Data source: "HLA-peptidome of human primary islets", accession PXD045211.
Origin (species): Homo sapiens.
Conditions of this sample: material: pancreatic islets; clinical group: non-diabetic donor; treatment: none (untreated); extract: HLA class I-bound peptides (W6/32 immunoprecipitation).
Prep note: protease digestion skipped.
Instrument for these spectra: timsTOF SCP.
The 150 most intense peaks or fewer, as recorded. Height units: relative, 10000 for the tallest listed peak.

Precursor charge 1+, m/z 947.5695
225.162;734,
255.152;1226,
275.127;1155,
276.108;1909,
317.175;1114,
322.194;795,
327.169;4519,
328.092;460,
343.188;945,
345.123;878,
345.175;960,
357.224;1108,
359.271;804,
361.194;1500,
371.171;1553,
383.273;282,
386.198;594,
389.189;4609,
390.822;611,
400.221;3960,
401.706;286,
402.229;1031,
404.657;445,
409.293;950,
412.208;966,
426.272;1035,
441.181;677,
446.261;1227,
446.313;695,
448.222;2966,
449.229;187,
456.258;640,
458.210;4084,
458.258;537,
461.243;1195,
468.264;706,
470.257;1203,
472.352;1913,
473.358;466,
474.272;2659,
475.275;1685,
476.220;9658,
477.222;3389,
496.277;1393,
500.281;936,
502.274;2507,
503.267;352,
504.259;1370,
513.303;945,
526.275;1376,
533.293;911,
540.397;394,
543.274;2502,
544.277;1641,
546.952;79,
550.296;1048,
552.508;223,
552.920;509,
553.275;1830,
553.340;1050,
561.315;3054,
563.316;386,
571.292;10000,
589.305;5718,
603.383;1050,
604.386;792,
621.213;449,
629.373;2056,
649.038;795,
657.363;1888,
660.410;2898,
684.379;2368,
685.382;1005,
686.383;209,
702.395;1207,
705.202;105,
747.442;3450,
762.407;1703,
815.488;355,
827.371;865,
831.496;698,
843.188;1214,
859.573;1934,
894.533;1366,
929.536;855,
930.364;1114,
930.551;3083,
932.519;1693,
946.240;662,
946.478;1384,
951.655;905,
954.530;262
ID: SISGMLLKV - confident, 99%
PTMs: none | Chemical formula: C42H78N10O12S | Calculated monoisotopic mass: 946.5521 Da | Intensity explained: 50% | Bonds covered: 6 of 8 | Residues the ladder does not order: S1-I2, K8-V9
Peak assignments: SGM internal at 276.108; b4-H2O+ at 327.169; b4+ at 345.175; y3+ at 359.271; ISGM internal at 389.189; a5+ at 448.222; a5+ 13C at 449.229; b5-H2O+ at 458.210; y4+ at 472.352; y4+ 13C at 473.358; b5+ at 476.220; b5+ 13C at 477.222; a6+ at 561.315; b6-H2O+ at 571.292; b6+ at 589.305; y5+ at 603.383; y5+ 13C at 604.386; y6+ at 660.410; b7-H2O+ at 684.379; b7-H2O+ 13C at 685.382; b7-H2O+ 13C2 at 686.383; b7+ at 702.395; y7+ at 747.442; parent-H2O+ at 929.536; parent-NH3+ at 930.551